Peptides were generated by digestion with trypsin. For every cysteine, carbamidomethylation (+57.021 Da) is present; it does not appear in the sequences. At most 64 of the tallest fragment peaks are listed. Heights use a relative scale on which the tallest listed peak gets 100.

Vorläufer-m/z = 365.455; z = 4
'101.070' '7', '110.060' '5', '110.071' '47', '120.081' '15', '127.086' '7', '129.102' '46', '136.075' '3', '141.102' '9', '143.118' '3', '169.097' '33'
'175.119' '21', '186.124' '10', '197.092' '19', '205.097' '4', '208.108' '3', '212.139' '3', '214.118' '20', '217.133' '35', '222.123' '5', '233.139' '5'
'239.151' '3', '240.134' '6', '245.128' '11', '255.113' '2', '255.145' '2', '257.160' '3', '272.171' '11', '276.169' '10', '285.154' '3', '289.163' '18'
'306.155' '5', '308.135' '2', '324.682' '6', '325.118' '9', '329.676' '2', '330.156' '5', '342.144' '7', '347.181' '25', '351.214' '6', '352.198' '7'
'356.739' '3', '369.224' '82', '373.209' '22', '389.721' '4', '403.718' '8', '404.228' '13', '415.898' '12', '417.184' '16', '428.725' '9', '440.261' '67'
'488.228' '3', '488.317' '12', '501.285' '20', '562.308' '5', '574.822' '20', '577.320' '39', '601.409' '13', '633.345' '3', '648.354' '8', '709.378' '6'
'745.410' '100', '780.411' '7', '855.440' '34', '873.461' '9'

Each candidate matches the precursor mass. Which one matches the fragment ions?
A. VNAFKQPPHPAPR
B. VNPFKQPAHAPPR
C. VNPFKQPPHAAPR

B, peptide VNPFKQPAHAPPR. Matched b and y fragment ions: 8 for A, 15 for B and 11 for C.

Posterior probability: 0.99
Assignments:
* 101.070 = imm. Q
* 110.071 = imm. H
* 120.081 = imm. F
* 141.102 = internal PA-CO
* 169.097 = internal PA
* 175.119 = y1
* 186.124 = a2
* 197.092 = b2-NH3
* 214.118 = b2
* 217.133 = internal PF-CO
* 245.128 = internal PF
* 255.145 = y2-NH3
* 257.160 = internal KQ
* 272.171 = y2
* 276.169 = internal FK
* 285.154 = b5-NH3^2+
* 289.163 = y5^2+
* 306.155 = internal PAH
* 324.682 = y6^2+
* 351.214 = y3-H2O
* 352.198 = y3-NH3
* 369.224 = y3
* 373.209 = y7^2+
* 404.228 = internal FKQ
* 415.898 = y11^3+
* 428.725 = y8-NH3^2+
* 440.261 = y4
* 501.285 = y9^2+
* 574.822 = y10^2+
* 577.320 = y5
* 648.354 = y6
* 745.410 = y7
* 873.461 = y8